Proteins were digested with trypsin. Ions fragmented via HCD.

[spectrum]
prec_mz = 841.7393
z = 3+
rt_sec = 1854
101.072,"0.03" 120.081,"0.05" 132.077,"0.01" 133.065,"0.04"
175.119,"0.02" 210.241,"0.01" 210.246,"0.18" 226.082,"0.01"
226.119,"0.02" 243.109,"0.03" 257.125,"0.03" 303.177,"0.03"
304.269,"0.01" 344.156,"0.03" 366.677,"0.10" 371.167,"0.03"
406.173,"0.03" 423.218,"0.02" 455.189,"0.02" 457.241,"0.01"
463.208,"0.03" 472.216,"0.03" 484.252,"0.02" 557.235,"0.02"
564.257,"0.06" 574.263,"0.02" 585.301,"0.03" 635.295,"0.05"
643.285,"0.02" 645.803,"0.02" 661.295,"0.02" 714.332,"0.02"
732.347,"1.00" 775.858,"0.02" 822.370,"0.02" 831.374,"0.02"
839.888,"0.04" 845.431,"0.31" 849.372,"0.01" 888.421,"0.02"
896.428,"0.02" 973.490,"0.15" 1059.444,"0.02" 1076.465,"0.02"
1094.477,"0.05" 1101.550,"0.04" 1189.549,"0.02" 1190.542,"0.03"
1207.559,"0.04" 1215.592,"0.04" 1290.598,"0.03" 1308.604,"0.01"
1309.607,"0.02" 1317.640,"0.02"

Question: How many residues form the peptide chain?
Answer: 25 amino acid residues.

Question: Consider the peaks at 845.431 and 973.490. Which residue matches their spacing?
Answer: The two peaks differ by 128.059; this matches glutamine (Q), residue mass 128.059.

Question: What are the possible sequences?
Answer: FSNGPASSTSSALTNQQLPATC[Carbamidomethyl]GAR - confident

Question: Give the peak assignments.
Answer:
732.347 → y7
845.431 → y8
973.490 → y9
366.677 → y7²⁺
564.257 → y5
1094.477 → b12
635.295 → y6
120.081 → Imm-F
1207.559 → b13
1215.592 → y11
1101.550 → y10
371.167 → int NQQ
406.173 → b4
472.216 → int TNQQ
344.156 → int TNQ
1290.598 → b14-H2O
257.125 → int QQ
243.109 → int NQ
463.208 → y4
1190.542 → b13-NH3
303.177 → y3
101.072 → Imm-Q
1189.549 → b13-H2O
175.119 → y1
557.235 → b6-NH3
1076.465 → b12-H2O
661.295 → b7
423.218 → y8²⁺
226.119 → int GPA
643.285 → b7-H2O
574.263 → b6
714.332 → y7-H2O
1309.607 → b14 isotope
484.252 → int NQQL
1308.604 → b14
849.372 → b9
457.241 → int LTNQ

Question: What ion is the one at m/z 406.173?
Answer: m/z 406.173 is due to b4, that is, the first 4 residues (FSNG), charge 1+.